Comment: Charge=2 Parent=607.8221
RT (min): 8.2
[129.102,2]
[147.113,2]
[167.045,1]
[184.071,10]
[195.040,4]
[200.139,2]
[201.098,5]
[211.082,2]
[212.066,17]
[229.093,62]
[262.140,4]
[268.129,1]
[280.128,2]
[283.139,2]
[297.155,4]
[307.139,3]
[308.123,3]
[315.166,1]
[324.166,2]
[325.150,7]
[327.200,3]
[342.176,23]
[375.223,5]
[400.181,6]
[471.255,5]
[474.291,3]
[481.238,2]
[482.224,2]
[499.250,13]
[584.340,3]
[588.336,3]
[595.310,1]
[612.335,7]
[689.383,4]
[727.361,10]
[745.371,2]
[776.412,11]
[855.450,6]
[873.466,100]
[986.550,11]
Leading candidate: NNLPSTNVLDK
Certainty: confident, 99%
Other possibilities: none in contention
Modified residues: none
Formula: C51H87N15O19
Theoretical neutral mass: 1213.6303 Da
Error: -0.5 ppm
Intensity explained: 85%
Bonds covered: 9 of 10
Order not fixed by the main ion series: none
Annotation:
[129.102,2] (y(1)-H2O)
[147.113,2] (y(1))
[167.045,1] (unknown)
[184.071,10] (unknown)
[195.040,4] (unknown)
[200.139,2] (unknown)
[201.098,5] (a(2))
[211.082,2] (b(2)-H2O)
[212.066,17] (b(2)-NH3)
[229.093,62] (b(2))
[262.140,4] (y(2))
[268.129,1] (unknown)
[280.128,2] (unknown)
[283.139,2] (unknown)
[297.155,4] (internal TNV-H2O)
[307.139,3] (unknown)
[308.123,3] (unknown)
[315.166,1] (internal TNV)
[324.166,2] (b(3)-H2O)
[325.150,7] (b(3)-NH3)
[327.200,3] (internal NVL)
[342.176,23] (b(3))
[375.223,5] (y(3))
[400.181,6] (internal PSTN)
[471.255,5] (unknown)
[474.291,3] (y(4))
[481.238,2] (unknown)
[482.224,2] (unknown)
[499.250,13] (internal PSTNV)
[584.340,3] (unknown)
[588.336,3] (y(5))
[595.310,1] (unknown)
[612.335,7] (internal PSTNVL)
[689.383,4] (y(6))
[727.361,10] (unknown)
[745.371,2] (unknown)
[776.412,11] (y(7))
[855.450,6] (y(8)-H2O)
[873.466,100] (y(8))
[986.550,11] (y(9))

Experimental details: Protease for the digest: trypsin. Run on Orbitrap Fusion Lumos.